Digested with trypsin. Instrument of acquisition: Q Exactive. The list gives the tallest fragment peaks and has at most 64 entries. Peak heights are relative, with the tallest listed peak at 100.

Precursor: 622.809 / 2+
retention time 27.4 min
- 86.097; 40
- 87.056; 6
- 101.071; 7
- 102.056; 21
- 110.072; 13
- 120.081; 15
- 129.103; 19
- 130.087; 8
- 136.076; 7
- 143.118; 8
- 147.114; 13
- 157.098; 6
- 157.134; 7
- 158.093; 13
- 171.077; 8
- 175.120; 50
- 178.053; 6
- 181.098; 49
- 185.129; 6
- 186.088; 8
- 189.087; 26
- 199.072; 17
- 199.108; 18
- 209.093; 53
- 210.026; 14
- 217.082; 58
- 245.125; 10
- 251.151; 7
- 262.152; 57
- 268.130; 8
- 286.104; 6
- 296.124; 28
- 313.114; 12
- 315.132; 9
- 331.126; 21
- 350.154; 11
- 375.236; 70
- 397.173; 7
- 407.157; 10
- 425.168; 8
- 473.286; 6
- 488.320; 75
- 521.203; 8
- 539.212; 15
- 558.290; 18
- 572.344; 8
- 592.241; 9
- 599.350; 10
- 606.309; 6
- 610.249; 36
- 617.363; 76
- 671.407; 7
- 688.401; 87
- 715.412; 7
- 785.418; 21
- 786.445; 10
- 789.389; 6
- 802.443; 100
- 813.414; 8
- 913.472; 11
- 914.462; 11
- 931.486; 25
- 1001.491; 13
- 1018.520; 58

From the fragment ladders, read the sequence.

The precursor appears at m/z 622.809 with charge 2+; its neutral mass is 1243.603 Da.

y series, C-terminal end first, starting from the mass of water plus a proton (19.018):
y1 175.120: +156.102 = R
y2 262.152: +87.032 = S
y3 375.236: +113.084 = L/I
y4 488.320: +113.084 = L/I
y5 617.363: +129.043 = E
y6 688.401: +71.038 = A
y7 802.443: +114.042 = N
y8 931.486: +129.043 = E
y9 1018.520: +87.034 = S
Interval from the last y ion to the full peptide (MH+): 226.09 = a gap, perhaps E + P

So far the sequence reads [gap 226.09]SENAELLSR, with masses in place of the unread parts. Mass does not tell L from I, so L stands for either.

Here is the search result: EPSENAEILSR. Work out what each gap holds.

Gap 226.09 -> EP (226.095)
Whole peptide: calculated 1243.604 Da, measured 1243.603.

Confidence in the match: 99%
Identified fragments:
y7: 802.44
y6: 688.40
y5: 617.36
y4: 488.32
y3: 375.24
internal-SE: 217.08
y9: 1018.52
y2: 262.15
b2-18: 209.09
y1: 175.12
immonium L/I: 86.10
b6-18: 610.25
b3-18: 296.12
internal-SE-28: 189.09
y8: 931.49
internal-SEN: 331.13
a1: 102.06
y7-17: 785.42
a2: 199.11
y10^2+: 558.29
internal-SE-18: 199.07
b5-18: 539.21
y9-17: 1001.49
y1-17: 158.09
internal-SEN-18: 313.11
y8-17: 914.46
y8-18: 913.47
y2-17: 245.13
y5-18: 599.35
internal-ENA: 315.13
internal-NA: 186.09
b4-18: 425.17
immonium N: 87.06